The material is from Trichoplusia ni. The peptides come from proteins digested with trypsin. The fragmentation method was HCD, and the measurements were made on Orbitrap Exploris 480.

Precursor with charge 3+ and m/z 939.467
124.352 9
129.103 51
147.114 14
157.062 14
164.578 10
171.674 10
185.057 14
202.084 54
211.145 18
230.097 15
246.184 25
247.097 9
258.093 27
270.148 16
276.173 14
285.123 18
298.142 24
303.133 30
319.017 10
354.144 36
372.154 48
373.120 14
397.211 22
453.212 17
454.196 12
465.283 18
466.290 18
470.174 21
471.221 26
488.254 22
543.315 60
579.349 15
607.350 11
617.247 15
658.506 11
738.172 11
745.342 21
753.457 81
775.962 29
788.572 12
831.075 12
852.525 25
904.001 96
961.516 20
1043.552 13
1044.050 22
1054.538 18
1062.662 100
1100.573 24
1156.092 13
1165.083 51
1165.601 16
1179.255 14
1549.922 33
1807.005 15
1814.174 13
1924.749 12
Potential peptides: {"SNTSVENYDPC[Carbamidomethyl]PDFKPIVPLPAEVK": "90%"}
Modified residues: carbamidomethylation on C11 | Formula: C126H194N30O41S | Share of listed intensity explained: 68% | Bonds covered: 11 of 24 | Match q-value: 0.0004 | From protein: E3 SUMO-protein ligase RanBP2-like (LOC113492734, A0A7E5VD10) | Residues: 1236-1260 | Neutral mass: 2815.379 Da
Ion assignments:
147.114 → y1 +K
246.184 → y2 +V
543.315 → y5 +PAE
753.457 → y7 +PL
852.525 → y8 +V
1062.662 → y10 +PI
1549.922 → y14
1807.005 → y16 +PC[Carbamidomethyl]
904.001 → y16 2+
961.516 → y17 2+ +D
202.084 → b2 +SN
303.133 → b3 +T
129.103 → y1-H2O
1156.092 → y20-NH3 2+
185.057 → b2-NH3
285.123 → b3-H2O
372.154 → b4-H2O
471.221 → b5-H2O
211.145 → internal-PI
230.097 → internal-PC[Carbamidomethyl]-CO
258.093 → internal-PC[Carbamidomethyl]
276.173 → internal-FK
298.142 → internal-PAE
373.120 → internal-DPC[Carbamidomethyl]
397.211 → internal-PAEV
470.174 → internal-DPC[Carbamidomethyl]P
488.254 → internal-PDFK
607.350 → internal-PLPAEV
617.247 → internal-PC[Carbamidomethyl]PDF
745.342 → internal-PC[Carbamidomethyl]PDFK